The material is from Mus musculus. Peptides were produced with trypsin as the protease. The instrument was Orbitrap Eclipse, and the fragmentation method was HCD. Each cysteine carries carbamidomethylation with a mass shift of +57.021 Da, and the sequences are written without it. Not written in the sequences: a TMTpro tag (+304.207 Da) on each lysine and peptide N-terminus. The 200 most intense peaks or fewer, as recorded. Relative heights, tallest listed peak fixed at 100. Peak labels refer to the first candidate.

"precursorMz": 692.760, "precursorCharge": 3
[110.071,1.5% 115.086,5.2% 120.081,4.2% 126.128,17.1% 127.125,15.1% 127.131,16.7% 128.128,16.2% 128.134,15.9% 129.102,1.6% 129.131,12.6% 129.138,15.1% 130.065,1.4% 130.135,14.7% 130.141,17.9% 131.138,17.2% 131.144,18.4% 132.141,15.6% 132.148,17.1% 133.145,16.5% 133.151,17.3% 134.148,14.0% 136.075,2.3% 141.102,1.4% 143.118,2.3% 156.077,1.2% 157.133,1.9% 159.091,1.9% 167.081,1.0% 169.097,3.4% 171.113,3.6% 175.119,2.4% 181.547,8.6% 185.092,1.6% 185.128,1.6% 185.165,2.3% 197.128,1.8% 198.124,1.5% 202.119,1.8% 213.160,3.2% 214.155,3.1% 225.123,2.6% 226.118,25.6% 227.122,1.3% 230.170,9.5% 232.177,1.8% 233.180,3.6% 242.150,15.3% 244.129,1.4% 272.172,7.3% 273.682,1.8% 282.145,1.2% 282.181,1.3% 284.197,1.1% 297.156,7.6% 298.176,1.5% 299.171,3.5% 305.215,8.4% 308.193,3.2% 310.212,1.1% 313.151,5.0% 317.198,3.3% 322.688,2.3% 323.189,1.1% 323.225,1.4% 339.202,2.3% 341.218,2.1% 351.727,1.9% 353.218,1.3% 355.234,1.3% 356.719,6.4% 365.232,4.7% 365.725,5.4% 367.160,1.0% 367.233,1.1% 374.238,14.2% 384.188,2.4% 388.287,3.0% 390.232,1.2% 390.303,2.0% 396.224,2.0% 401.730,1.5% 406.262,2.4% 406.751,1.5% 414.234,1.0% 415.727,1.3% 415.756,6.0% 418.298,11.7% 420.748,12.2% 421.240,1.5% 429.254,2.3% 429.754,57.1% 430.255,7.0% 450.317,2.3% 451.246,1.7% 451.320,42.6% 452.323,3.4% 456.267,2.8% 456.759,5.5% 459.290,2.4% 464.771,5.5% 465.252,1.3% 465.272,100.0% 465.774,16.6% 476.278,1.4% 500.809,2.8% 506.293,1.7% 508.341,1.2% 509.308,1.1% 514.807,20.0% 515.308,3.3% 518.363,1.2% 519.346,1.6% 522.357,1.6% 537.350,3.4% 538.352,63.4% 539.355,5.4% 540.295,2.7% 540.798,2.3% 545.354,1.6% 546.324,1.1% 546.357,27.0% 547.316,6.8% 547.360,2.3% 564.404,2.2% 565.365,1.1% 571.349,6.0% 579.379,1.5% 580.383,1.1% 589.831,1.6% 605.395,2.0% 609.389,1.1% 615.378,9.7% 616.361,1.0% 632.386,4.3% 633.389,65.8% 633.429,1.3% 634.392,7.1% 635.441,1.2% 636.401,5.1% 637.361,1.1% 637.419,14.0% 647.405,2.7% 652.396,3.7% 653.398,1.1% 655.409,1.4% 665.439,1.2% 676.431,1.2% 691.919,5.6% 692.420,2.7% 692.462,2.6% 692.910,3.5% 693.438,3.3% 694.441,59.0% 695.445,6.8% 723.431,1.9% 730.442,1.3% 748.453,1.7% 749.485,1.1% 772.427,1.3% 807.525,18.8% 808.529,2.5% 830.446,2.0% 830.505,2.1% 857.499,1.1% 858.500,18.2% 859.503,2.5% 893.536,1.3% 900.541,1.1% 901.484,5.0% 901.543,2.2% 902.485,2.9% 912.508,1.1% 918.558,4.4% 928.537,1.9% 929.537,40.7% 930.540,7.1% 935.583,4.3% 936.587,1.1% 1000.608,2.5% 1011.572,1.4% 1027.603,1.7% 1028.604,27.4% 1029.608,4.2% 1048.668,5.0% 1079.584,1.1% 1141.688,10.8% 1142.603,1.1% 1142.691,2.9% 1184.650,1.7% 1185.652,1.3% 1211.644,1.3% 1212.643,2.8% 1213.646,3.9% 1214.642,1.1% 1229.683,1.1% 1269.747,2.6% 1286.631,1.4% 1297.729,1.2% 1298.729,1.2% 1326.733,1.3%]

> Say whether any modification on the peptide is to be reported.
Modifications to report: none.

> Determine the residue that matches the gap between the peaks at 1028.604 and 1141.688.
Spacing 113.084 -> leucine or isoleucine (L/I), residue mass 113.084.

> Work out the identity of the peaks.
y1: 451.32
y2: 538.35
y3: 637.42
y4: 694.44
y5: 807.53
y6: 935.58
y7: 1048.67
b1: 418.30
b2: 546.36
b3: 633.39
b4: 730.44
b5: 858.50
b6: 929.54
b7: 1028.60
b8: 1141.69
b9: 1269.75
y3-H2O^2: 310.21
y4-H2O: 676.43
y6-NH3: 918.56
y6-H2O^2: 459.29
y8-H2O^2: 565.37
b3-H2O: 615.38
b3-NH3: 616.36
b6-NH3: 912.51
b7-NH3: 1011.57
a1: 390.30
a2: 518.36
a3: 605.40
a5: 830.51
a6: 901.54
a7: 1000.61
internal-AV-CO: 143.12
internal-SP-H2O: 167.08
internal-AV: 171.11
internal-SP: 185.09
internal-VL-CO: 185.17
internal-PQ-CO: 198.12
internal-VL: 213.16
internal-LQ-CO: 214.16
internal-PQ: 226.12
internal-LQ: 242.15
internal-GVS: 244.13
internal-AVL: 284.20
internal-PQA: 297.16
internal-QAV: 299.17
internal-QSP: 313.15
internal-VLQ: 341.22
internal-LQL: 355.23
internal-SPQA: 384.19
internal-PQAV: 396.22
internal-PQAVL: 509.31
intact tag: 305.22
reporter ion: 126.13
reporter ion: 127.13
reporter ion: 127.13
reporter ion: 128.13
reporter ion: 128.13
reporter ion: 129.13
reporter ion: 129.14
reporter ion: 130.14
reporter ion: 130.14
reporter ion: 131.14
reporter ion: 131.14
reporter ion: 132.14
reporter ion: 132.15
reporter ion: 133.15
reporter ion: 133.15
reporter ion: 134.15
internal-PQ M+1: 227.12
y1 M+1: 452.32
y2 M+1: 539.36
b2 M+1: 547.36
b3 M+1: 634.39
y4 M+1: 695.45
y5 M+1: 808.53
b5 M+1: 859.50
b6 M+1: 930.54
y6 M+1: 936.59
b7 M+1: 1029.61
b8 M+1: 1142.69

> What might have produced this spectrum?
{"LQSPQAVLQLGVSK": "99%"}